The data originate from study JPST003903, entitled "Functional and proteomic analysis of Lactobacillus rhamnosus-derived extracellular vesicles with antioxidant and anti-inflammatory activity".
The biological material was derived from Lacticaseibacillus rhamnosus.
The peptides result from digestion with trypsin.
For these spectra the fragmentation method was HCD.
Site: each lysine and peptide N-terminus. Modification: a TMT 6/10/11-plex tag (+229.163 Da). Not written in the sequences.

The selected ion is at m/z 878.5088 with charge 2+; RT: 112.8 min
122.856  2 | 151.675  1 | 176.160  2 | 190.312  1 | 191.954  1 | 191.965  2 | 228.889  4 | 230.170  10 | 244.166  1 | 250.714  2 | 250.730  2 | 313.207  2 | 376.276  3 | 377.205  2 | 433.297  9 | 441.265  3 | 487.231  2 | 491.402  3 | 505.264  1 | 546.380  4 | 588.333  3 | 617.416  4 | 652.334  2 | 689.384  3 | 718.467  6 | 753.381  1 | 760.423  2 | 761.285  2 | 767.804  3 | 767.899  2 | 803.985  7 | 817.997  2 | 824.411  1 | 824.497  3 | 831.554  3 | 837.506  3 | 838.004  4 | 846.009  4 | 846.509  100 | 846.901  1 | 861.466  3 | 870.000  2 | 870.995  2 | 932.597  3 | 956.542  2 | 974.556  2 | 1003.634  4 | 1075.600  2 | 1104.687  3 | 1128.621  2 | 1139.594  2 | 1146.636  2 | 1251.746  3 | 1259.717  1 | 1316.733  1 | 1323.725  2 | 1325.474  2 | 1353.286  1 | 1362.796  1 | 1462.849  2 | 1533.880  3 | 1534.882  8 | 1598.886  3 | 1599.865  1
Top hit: M(ox)QFTATITAIGK
How sure: very strong, 99%
Next best: none
Chemical formula: C73[13C]8H136N16[15N]2O22S; Theoretical neutral mass: 1755.0006 Da; Precursor mass error: +1.4 ppm; Cleavages seen: 11 of 11
Fragment matches:
376.28: y1
433.30: y2
546.38: y3
617.42: y4
718.47: y5
831.55: y6
932.60: y7
1003.63: y8
1104.69: y9
1251.75: y10
377.21: b1
505.26: b2
652.33: b3
753.38: b4
824.41: b5
1139.59: b8
1323.73: b10
1362.80: y11-NH3
441.27: b2-CH4SO
588.33: b3-CH4SO
689.38: b4-CH4SO
760.42: b5-CH4SO
861.47: b6-CH4SO
974.56: b7-CH4SO
1075.60: b8-CH4SO
1146.64: b9-CH4SO
1259.72: b10-CH4SO
1316.73: b11-CH4SO
846.51: parent-CH4SO++
870.00: parent-NH3++
230.17: intact tag